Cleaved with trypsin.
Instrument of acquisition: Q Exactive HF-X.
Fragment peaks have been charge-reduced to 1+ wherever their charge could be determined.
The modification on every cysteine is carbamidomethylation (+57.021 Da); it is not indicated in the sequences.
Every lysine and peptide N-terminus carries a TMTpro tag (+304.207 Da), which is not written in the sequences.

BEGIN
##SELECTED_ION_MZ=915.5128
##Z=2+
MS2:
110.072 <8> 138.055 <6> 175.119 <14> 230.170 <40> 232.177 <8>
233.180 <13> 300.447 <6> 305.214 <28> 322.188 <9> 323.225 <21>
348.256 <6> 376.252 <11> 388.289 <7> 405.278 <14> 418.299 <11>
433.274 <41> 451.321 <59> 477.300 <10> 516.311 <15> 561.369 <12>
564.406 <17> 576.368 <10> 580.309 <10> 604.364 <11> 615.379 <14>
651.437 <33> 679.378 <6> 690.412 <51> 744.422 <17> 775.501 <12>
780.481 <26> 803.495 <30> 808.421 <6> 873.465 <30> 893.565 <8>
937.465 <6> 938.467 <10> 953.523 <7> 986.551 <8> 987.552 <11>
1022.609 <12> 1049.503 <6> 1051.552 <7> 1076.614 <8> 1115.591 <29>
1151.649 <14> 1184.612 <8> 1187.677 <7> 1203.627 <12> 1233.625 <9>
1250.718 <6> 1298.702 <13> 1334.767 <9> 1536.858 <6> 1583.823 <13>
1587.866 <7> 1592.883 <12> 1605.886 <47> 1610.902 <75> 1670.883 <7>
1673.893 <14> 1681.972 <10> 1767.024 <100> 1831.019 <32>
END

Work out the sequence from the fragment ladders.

Precursor neutral mass is 1829.011 Da (m/z 915.5128, charge state 2+).

y fragments, read from the C-terminus, starting with one water and one proton (19.018):
y1 451.321: +432.303 = K(+304.21)
y2 564.406: +113.085 = L/I
y3 651.437: +87.031 = S
y4 780.481: +129.044 = E
y5 893.565: +113.084 = L/I
y6 1022.609: +129.044 = E
y7 1151.649: +129.040 = E
y8 1250.718: +99.069 = V
Subtract the last y ion from the whole peptide (MH+): 579.30 = possibly M(+15.99) + Q, after taking off the terminal +304.21

b series, read from the N-terminus, beginning at a proton (1.007):
b1 433.274: +432.267 = Q with the terminal +304.21
b2 580.309: +147.035 = M(+15.99)
b3 679.378: +99.069 = V
b4 808.421: +129.043 = E
b5 937.465: +129.044 = E

matched_peptide = QM(+15.99)VEEIESLK; calculated_mass = 1829.010 Da. These steps cannot tell L from I.

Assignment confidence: 99%
Ion assignments: 451.321 = y1 | 433.274 = b1 | 651.437 = y3 | 873.465 = b5-CH4SO | 1115.591 = b7-CH4SO | 305.214 = whole tag | 780.481 = y4 | 564.406 = y2 | 744.422 = b4-CH4SO | 516.311 = b2-CH4SO | 405.278 = a1 | 1151.649 = y7 | 615.379 = b3-CH4SO | 1022.609 = y6 | 580.309 = b2 | 986.551 = b6-CH4SO | 893.565 = y5 | 808.421 = b4 | 1250.718 = y8 | 937.465 = b5 | 679.378 = b3